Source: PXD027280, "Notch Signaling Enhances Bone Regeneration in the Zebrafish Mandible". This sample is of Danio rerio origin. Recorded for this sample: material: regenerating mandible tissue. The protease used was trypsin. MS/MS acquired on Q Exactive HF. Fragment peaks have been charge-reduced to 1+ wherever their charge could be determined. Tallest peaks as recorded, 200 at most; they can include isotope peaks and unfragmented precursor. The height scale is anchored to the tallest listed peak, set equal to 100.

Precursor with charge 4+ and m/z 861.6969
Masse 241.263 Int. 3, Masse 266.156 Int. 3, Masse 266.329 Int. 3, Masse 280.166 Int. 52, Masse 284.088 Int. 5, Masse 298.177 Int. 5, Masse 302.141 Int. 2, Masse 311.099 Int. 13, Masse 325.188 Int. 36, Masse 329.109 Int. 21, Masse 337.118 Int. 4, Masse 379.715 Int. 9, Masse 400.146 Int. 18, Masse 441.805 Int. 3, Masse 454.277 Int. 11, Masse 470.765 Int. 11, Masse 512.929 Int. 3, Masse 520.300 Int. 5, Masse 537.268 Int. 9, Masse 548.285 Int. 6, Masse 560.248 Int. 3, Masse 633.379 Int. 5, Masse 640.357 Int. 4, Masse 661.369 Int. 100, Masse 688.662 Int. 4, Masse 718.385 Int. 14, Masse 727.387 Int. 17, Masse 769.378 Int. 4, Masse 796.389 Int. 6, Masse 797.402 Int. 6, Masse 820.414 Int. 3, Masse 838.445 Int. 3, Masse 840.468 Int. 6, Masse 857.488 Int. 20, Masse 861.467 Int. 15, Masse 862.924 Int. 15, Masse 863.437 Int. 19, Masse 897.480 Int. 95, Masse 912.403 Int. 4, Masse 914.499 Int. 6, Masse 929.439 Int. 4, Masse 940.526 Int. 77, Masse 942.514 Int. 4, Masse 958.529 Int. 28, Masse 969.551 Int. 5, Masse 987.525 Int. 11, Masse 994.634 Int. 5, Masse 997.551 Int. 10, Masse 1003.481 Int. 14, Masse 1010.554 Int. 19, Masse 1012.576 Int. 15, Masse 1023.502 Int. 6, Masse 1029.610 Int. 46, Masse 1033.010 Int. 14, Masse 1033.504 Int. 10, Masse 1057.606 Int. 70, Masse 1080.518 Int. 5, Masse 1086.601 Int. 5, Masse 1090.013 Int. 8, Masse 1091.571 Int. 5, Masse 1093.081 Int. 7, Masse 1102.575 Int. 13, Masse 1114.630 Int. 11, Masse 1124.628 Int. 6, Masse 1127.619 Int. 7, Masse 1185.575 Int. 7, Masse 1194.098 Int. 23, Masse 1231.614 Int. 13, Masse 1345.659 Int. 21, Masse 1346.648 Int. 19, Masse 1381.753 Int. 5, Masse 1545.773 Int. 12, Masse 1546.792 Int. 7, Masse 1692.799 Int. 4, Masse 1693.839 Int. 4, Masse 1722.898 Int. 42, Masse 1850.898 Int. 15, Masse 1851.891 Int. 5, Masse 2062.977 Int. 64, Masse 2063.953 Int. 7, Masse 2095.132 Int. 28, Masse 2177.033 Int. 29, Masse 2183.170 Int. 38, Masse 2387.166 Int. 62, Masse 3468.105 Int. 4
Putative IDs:
- RDIYLPVTVPINPDGTFSINEDFLSWIH[+57.0215]K (0.50)
- RDIYLPVTVPINPDGTFSINEDFLSWIHK[+57.0215] (0.20)
The fragments leave the site open.
Neutral mass: 3442.758 Da
Assigned peaks under the best match:
- int(PVT-H2O), 280.17
- int(PVT), 298.18
- int(PIN), 325.19
- b6 2+, 379.72
- y3, 454.28
- b8-H2O 2+, 470.77
- b9-H2O 2+, 520.30
- int(PINPD), 537.27
- b4, 548.29
- y4, 640.36
- b5, 661.37
- y5, 727.39
- y20 3+, 796.39
- y6, 840.47
- b7, 857.49
- b8-H2O, 940.53
- b8, 958.53
- y7, 987.53
- y17-NH3 2+, 1023.50
- a9, 1029.61
- b9, 1057.61
- y18-NH3 2+, 1080.52
- y8, 1102.58
- y20-NH3 2+, 1185.58
- y20 2+, 1194.10
- y9, 1231.61
- y10, 1345.66
- y12, 1545.77
- y15, 1850.90
- y15 iso1, 1851.89
- y17, 2062.98
- y18, 2177.03
- y20, 2387.17